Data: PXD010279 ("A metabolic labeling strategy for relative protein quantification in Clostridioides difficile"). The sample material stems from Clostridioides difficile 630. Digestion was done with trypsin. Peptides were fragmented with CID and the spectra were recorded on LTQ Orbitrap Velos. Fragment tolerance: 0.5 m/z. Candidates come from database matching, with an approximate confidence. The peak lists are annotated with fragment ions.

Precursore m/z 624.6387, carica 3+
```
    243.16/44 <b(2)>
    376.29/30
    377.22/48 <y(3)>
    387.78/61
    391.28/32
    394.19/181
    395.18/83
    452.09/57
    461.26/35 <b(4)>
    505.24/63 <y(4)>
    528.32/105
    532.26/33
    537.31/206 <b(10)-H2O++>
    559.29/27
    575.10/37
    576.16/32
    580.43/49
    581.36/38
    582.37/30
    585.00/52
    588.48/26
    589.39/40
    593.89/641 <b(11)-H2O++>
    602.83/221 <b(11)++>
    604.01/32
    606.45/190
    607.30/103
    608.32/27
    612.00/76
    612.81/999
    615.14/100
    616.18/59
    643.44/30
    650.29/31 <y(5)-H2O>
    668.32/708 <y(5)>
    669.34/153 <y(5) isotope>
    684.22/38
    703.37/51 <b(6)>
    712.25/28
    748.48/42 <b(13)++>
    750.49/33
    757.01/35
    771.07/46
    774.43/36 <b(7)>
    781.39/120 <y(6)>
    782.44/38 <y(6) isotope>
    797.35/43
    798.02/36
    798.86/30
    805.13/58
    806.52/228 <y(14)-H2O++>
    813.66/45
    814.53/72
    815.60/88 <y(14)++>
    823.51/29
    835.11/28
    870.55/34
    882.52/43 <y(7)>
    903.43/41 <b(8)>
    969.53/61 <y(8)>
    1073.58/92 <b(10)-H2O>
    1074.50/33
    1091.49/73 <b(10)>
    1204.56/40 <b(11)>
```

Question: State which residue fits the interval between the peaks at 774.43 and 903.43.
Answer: The separation is 129.00, consistent with glutamate (E) at residue mass 129.04.

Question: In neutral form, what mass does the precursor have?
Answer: Evaluating 3 × (m/z − 1.00728) gives 1870.894 Da.

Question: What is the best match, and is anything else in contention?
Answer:
#1 IEAFNQAESTIYQTEK: confident

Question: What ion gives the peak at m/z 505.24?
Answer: Assignment for m/z 505.24: y(4), i.e. the last 4 residues (QTEK), charge 1+.